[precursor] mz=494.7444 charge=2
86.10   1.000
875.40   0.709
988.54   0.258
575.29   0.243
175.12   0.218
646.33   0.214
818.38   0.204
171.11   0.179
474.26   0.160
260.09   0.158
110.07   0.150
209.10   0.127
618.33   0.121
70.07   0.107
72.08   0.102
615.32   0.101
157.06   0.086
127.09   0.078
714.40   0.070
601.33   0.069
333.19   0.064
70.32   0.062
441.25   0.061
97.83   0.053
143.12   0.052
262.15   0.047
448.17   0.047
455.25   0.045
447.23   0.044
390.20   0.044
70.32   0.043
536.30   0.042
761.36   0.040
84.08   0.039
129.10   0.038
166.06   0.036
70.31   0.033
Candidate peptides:
1. IGGN[Deamidated]AQNASR | confident, 99%
Mods: deamidation on N4
Elemental formula: C38H65N15O16
Calculated monoisotopic mass: 987.4734 Da
Precursor error: +0.9 ppm
Matched intensity: 59%
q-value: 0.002
Protein: Glycine--tRNA ligase beta subunit (glyS, Q9I7B8)
Residues whose order the peaks leave open: none
Matched peaks:
86.10   1.000 (Imm-L/I)
875.40   0.709 (y9)
988.54   0.258 (unassigned)
575.29   0.243 (y5)
175.12   0.218 (y1)
646.33   0.214 (y6)
818.38   0.204 (y8)
171.11   0.179 (b2)
474.26   0.160 (unassigned)
260.09   0.158 (unassigned)
110.07   0.150 (unassigned)
209.10   0.127 (unassigned)
618.33   0.121 (unassigned)
70.07   0.107 (unassigned)
72.08   0.102 (unassigned)
615.32   0.101 (unassigned)
157.06   0.086 (unassigned)
127.09   0.078 (unassigned)
714.40   0.070 (unassigned)
601.33   0.069 (unassigned)
333.19   0.064 (y3)
70.32   0.062 (unassigned)
441.25   0.061 (unassigned)
97.83   0.053 (unassigned)
143.12   0.052 (a2)
262.15   0.047 (y2)
448.17   0.047 (unassigned)
455.25   0.045 (unassigned)
447.23   0.044 (y4)
390.20   0.044 (unassigned)
70.32   0.043 (unassigned)
536.30   0.042 (unassigned)
761.36   0.040 (y7)
84.08   0.039 (unassigned)
129.10   0.038 (unassigned)
166.06   0.036 (unassigned)
70.31   0.033 (unassigned)

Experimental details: The sample was prepared from Pseudomonas aeruginosa BWHPSA046. The sample: strain: PAO1; material: total cell lysate; extract: streptavidin enrichment of desthiobiotin-clicked proteins. The proteins underwent trypsin digestion. The instrument used was Q Exactive Plus. The peak lists were processed by MaxQuant, which moves fragments of known charge to their 1+ m/z.